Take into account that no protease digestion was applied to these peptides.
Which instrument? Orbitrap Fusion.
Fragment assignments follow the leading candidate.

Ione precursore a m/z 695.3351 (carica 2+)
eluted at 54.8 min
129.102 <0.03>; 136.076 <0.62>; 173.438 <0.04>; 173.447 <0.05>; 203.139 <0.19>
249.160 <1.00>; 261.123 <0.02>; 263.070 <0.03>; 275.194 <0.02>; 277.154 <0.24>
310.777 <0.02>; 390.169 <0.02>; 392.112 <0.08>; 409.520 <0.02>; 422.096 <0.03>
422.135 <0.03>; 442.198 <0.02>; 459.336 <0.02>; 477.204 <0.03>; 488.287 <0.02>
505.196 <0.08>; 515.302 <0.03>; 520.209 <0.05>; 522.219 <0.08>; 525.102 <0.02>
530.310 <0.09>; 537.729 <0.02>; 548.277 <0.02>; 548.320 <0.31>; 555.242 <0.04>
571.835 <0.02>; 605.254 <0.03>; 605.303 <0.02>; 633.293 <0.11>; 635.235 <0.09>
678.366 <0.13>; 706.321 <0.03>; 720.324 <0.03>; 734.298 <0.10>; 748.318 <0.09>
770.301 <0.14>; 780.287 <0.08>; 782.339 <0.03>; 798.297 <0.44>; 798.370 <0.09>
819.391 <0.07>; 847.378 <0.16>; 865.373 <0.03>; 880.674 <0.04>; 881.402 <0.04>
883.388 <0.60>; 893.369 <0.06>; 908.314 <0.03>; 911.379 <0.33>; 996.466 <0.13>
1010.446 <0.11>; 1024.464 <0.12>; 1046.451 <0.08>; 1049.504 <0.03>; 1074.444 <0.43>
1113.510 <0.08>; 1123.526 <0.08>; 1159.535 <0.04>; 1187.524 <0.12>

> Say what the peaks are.
136.076 immonium Y
203.139 y2
249.160 a2
277.154 b2
390.169 M(ox)EI internal
392.112 DM(ox)E internal
505.196 DM(ox)EI internal
520.209 KDM(ox)E internal
522.219 YDKD internal
537.729 b8^2
555.242 b4
798.370 b6
881.402 b7-64
1010.446 b8-64
1046.451 a8
1074.444 b8
1113.510 y9
1123.526 b9-64
1159.535 a9
1187.524 b9

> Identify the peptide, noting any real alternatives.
{"YIYDKDM(ox)EIIA": "fairly high"}

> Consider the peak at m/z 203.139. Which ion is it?
The m/z 203.139 peak is y2, meaning the last 2 residues (IA), charge 1+.

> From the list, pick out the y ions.
y2 and y9.

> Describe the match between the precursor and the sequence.
Calc. m/z 695.3340, error +1.6 ppm.